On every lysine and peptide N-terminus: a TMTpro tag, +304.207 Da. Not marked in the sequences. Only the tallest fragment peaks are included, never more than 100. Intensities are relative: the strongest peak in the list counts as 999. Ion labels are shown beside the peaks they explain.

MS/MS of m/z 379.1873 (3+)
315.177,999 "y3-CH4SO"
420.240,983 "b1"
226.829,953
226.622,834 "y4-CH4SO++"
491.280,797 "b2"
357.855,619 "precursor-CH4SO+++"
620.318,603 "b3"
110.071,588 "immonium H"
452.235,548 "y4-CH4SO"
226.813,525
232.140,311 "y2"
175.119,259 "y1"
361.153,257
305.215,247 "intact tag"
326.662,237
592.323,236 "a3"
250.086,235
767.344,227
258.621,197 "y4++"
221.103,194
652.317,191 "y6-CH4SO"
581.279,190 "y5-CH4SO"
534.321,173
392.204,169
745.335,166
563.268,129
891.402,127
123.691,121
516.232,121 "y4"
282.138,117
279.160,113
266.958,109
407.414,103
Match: DAEHM(ox)GR, probability 98%
PTMs: oxidation on M5
Elemental formula: C39[13C]7H75N13[15N]2O16S
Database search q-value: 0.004
Source protein: Protein translocase subunit SecA (secA, Q6MR29)
Organism: Bdellovibrio bacteriovorus
Order not fixed by the main ion series: H4-M5

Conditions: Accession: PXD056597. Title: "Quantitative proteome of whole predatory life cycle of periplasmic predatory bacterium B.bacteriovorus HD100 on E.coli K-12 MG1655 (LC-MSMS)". Taxon: Bdellovibrio bacteriovorus HD100. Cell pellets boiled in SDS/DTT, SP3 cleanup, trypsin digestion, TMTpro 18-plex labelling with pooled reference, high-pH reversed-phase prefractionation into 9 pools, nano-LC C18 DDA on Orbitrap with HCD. Proteins were proteolysed with trypsin. MS instrument: Orbitrap Fusion Lumos.